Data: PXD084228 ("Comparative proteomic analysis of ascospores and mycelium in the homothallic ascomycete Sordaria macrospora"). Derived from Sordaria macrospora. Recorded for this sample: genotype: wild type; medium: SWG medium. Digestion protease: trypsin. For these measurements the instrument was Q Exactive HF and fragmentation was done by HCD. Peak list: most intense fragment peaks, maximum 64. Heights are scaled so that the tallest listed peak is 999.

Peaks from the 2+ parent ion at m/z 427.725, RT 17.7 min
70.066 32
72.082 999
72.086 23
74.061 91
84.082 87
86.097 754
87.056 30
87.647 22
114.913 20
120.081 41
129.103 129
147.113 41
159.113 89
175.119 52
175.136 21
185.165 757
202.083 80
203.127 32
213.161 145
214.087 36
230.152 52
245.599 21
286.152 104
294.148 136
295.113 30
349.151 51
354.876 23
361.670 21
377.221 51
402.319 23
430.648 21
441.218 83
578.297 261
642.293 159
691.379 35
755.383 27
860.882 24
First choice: VLSNFM[+15.9949]K
Confidence in the match: 99%
Chemical formula: C38H63N9O11S | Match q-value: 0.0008 | Taxon: Sordaria macrospora | Measured neutral mass: 853.435 Da | Order not shown by the fragments: S3-N4
Interpreted peaks:
72.08,V immonium
84.08,K-NH3 immonium
86.10,L/I immonium
87.06,N immonium
120.08,F immonium
129.10,y1-H2O
147.11,y1
185.17,a2
202.08,internal SN
213.16,b2
230.15,y2-CH4SO
294.15,y2
295.11,internal FM[+15.9949]
349.15,internal SNF
377.22,y3-CH4SO
441.22,y3
578.30,y5-CH4SO
642.29,y5
691.38,y6-CH4SO
755.38,y6